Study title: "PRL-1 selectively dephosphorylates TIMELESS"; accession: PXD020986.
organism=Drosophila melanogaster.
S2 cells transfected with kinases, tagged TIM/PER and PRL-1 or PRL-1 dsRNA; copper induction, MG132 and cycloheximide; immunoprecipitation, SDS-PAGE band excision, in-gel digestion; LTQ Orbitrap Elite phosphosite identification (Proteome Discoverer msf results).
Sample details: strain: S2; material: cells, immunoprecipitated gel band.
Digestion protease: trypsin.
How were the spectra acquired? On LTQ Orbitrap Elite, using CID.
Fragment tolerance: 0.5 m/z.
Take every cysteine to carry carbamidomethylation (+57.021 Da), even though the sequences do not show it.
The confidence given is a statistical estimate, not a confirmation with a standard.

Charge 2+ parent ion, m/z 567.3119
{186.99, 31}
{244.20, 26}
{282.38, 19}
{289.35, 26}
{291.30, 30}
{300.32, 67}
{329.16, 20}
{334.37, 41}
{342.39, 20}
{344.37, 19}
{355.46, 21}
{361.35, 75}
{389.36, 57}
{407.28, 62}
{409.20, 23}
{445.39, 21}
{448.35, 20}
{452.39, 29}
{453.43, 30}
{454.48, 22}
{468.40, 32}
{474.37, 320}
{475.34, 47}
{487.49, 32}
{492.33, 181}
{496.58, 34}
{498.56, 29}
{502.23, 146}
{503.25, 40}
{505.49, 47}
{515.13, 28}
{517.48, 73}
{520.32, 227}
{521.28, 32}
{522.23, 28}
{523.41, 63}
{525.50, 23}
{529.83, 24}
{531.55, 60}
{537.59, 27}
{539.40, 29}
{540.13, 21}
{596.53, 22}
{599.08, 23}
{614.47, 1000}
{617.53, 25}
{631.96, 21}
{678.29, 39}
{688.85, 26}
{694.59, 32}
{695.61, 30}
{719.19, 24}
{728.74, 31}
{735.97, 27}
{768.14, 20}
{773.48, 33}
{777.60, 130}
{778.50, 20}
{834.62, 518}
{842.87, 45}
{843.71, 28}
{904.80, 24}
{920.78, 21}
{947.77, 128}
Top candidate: GEIGYPGVTIK
Estimated confidence: confident, 99%
Molecular formula: C52H84N12O16
Monoisotopic mass: 1132.6128 Da
Precursor error: -3.2 ppm
Cleavages seen: 6 of 10
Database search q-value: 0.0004
Precursor neutral mass: 1132.609 Da
Order not fixed by the main ion series: G1-E2, G7-V8, T9-K11
Fragment annotation:
{186.99, 31} <unknown>
{244.20, 26} <unknown>
{282.38, 19} <b3-H2O>
{289.35, 26} <unknown>
{291.30, 30} <unknown>
{300.32, 67} <b3>
{329.16, 20} <unknown>
{334.37, 41} <unknown>
{342.39, 20} <unknown>
{344.37, 19} <y3-NH3>
{355.46, 21} <unknown>
{361.35, 75} <y3>
{389.36, 57} <unknown>
{407.28, 62} <unknown>
{409.20, 23} <unknown>
{445.39, 21} <unknown>
{448.35, 20} <unknown>
{452.39, 29} <unknown>
{453.43, 30} <unknown>
{454.48, 22} <unknown>
{468.40, 32} <unknown>
{474.37, 320} <y9++>
{475.34, 47} <unknown>
{487.49, 32} <unknown>
{492.33, 181} <a5>
{496.58, 34} <unknown>
{498.56, 29} <unknown>
{502.23, 146} <b5-H2O>
{503.25, 40} <b5-H2O isotope>
{505.49, 47} <unknown>
{515.13, 28} <unknown>
{517.48, 73} <y5>
{520.32, 227} <b5>
{521.28, 32} <b5 isotope>
{522.23, 28} <unknown>
{523.41, 63} <unknown>
{525.50, 23} <unknown>
{529.83, 24} <unknown>
{531.55, 60} <unknown>
{537.59, 27} <unknown>
{539.40, 29} <unknown>
{540.13, 21} <unknown>
{596.53, 22} <y6-H2O>
{599.08, 23} <unknown>
{614.47, 1000} <y6>
{617.53, 25} <b6>
{631.96, 21} <unknown>
{678.29, 39} <unknown>
{688.85, 26} <unknown>
{694.59, 32} <unknown>
{695.61, 30} <unknown>
{719.19, 24} <unknown>
{728.74, 31} <unknown>
{735.97, 27} <unknown>
{768.14, 20} <unknown>
{773.48, 33} <b8>
{777.60, 130} <y7>
{778.50, 20} <y7 isotope>
{834.62, 518} <y8>
{842.87, 45} <unknown>
{843.71, 28} <unknown>
{904.80, 24} <unknown>
{920.78, 21} <unknown>
{947.77, 128} <y9>